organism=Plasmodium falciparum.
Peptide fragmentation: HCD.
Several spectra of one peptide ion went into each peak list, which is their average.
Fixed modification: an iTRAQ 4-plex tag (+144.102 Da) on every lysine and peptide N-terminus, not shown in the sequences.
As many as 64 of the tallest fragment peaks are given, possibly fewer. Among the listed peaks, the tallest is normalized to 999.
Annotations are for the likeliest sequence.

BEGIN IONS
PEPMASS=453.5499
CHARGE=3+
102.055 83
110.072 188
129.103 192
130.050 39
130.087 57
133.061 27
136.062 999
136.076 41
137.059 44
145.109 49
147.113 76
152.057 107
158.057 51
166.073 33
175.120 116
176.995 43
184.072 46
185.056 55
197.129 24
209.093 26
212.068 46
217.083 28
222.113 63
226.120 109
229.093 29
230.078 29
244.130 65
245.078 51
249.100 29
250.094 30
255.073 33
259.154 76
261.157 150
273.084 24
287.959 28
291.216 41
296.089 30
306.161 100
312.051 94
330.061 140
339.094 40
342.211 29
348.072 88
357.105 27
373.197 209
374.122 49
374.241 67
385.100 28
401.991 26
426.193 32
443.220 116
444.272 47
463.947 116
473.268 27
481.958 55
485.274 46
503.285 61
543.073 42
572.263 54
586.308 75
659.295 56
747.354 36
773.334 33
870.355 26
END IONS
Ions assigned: y1 175.12, y2 306.16, y3 443.22, y3^2 222.11, y4 572.26, y5 659.30, y6 773.33, b1 259.15, b2 373.20, b4 586.31, y3-17 426.19, y7-17 870.36, a3 444.27, imm. E 102.06, imm. H 110.07, whole tag 145.11
Candidates: {"NNVNNSEHMR": 0.99}
Modifications: only the fixed ones | Calculated monoisotopic mass: 1357.6279 Da | Intensity explained: 27% | Backbone bonds with an ion: 8 of 9 | Protein: Uncharacterized protein MAL13P1.336 (MAL13P1.336, Q8ID39) | Residues: 326-335 | Organism: Plasmodium falciparum